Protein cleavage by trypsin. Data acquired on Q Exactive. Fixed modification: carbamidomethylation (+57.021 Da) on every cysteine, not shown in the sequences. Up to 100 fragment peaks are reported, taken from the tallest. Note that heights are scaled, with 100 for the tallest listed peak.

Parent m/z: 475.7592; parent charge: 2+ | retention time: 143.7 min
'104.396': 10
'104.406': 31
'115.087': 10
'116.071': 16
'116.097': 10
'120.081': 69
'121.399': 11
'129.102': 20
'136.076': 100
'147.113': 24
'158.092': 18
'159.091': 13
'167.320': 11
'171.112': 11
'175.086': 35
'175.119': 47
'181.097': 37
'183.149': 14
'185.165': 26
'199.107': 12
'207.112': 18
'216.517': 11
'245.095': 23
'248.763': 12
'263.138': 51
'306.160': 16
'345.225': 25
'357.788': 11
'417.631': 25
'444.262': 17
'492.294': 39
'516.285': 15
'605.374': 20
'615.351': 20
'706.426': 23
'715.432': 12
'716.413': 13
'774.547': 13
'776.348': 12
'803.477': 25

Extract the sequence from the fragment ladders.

The precursor, m/z 475.7592 with charge state 2+, has neutral mass 949.504 Da.

y ladder as read from the C-terminus, with water plus a proton (19.018) as the base:
y1 175.119: +156.101 = R
y3 345.225: +170.106 = a gap consistent with A + V, or G + L/I
y4 492.294: +147.069 = F
y5 605.374: +113.080 = L/I
y6 706.426: +101.052 = T
y7 803.477: +97.051 = P
From the last y ion up to MH+: 147.03 = M(+15.99)

So far the sequence reads M(+15.99)PTLF<170.106>R, with masses in place of the unread parts. Any L could be I.

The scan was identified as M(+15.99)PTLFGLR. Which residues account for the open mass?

170.106 Da is GL, whose residues add up to 170.106.
Total: 949.506 Da calculated, 949.504 Da from the precursor.

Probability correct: 99%
Annotation: 175.12 y1, 345.23 y3, 492.29 y4, 605.37 y5, 706.43 y6, 803.48 y7, 245.10 b2, 158.09 y1-NH3, 181.10 b2-CH4SO, 120.08 immonium F